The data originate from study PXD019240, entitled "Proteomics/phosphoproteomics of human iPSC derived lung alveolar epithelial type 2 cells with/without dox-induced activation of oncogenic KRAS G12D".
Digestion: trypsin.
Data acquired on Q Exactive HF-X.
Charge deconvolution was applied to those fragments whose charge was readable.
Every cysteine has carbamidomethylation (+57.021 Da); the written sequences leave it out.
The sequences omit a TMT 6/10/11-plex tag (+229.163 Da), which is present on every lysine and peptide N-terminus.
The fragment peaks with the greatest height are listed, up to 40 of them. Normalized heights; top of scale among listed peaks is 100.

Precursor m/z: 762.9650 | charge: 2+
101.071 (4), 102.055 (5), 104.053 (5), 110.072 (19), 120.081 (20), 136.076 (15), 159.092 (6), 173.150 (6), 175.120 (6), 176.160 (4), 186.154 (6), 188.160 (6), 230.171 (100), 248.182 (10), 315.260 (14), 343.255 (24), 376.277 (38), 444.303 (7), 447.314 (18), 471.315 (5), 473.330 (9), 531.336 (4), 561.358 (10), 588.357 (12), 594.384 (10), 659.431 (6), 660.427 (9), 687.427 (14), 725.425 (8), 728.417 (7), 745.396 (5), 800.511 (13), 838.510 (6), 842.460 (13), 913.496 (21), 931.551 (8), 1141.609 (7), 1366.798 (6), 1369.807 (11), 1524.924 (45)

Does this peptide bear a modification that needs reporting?
Nope.

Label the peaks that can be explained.
mz,ion
376.277,y1
447.314,y2
594.384,y3
725.425,y4
838.510,y5
343.255,b1
444.303,b2
531.336,b3
588.357,b4
687.427,b5
800.511,b6
931.551,b7
315.260,a1
659.431,a5
1524.924,p
104.053,immonium M
120.081,immonium F
230.171,tag ion

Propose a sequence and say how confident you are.
LTSGVLMFAK - 99%